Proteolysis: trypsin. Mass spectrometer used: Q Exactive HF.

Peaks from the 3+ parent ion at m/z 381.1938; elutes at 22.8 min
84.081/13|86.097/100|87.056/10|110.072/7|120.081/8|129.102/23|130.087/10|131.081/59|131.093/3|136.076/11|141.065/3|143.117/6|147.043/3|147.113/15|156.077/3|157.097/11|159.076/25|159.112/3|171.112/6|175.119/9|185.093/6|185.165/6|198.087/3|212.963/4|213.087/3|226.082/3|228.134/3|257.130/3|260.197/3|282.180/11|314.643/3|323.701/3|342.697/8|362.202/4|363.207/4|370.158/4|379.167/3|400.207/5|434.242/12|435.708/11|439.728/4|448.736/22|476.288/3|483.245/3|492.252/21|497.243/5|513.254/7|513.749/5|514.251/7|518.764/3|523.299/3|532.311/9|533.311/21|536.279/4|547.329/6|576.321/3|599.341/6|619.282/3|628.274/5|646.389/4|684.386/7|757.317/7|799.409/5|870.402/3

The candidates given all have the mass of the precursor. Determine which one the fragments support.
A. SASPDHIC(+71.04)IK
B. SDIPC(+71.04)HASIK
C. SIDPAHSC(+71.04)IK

A, SASPDHIC(+71.04)IK.

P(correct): 0.99
Peak annotations: 84.08: imm K-NH3; 86.10: imm L/I; 110.07: imm H; 129.10: y1-H2O; 130.09: y1-NH3; 131.08: a2; 141.07: b2-H2O; 147.11: y1; 157.10: SP-CO internal; 159.08: b2; 185.09: SP internal; 213.09: PD internal; 260.20: y2; 342.70: y5^2; 400.21: y6^2; 434.24: y3; 439.73: y7-H2O^2; 448.74: y7^2; 483.25: y8-H2O^2; 492.25: y8^2; 518.76: y9-H2O^2; 547.33: y4; 684.39: y5; 799.41: y6